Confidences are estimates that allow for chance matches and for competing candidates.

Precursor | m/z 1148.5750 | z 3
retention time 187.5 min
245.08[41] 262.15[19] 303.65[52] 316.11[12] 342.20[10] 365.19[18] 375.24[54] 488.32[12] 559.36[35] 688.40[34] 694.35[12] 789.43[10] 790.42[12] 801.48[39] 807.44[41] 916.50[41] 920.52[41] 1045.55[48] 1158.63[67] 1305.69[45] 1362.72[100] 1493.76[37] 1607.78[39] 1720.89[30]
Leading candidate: LNHVETLILDEADEMLNMGFLEDIEAIISR
P(correct): 99%
Modified residues: none
Elemental formula: C150H243N37O51S2
Precursor mass error: +0.9 ppm
Share of listed intensity explained: 88%
Cleavages seen: 17 of 29
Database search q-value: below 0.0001
Protein: DEAD-box ATP-dependent RNA helicase CshA (cshA, A0AAX1K0W5)
Organism: Streptococcus mutans
Residues whose order the peaks leave open: L1-H3, V4-T6, L9-M15, L16-N17, S29-R30
Peak identities: 245.08 (internal DE), 262.15 (y2), 316.11 (internal DEA), 342.20 (internal ILD), 365.19 (b3), 375.24 (y3), 488.32 (y4), 559.36 (y5), 688.40 (y6), 694.35 (b6), 789.43 (b7-H2O), 801.48 (y7), 807.44 (b7), 916.50 (y8), 920.52 (b8), 1045.55 (y9), 1158.63 (y10), 1305.69 (y11), 1362.72 (y12), 1493.76 (y13), 1720.89 (y15)

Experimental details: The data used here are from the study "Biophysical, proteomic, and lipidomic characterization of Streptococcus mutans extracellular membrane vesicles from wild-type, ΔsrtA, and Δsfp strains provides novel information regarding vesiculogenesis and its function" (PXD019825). The sample under study is from Streptococcus mutans serotype C. Experimental condition: material: cytoplasmic membrane; medium: Terleckyj defined medium; genotype: srtA deletion. Digestion was done with trypsin. Data acquired on Q Exactive HF.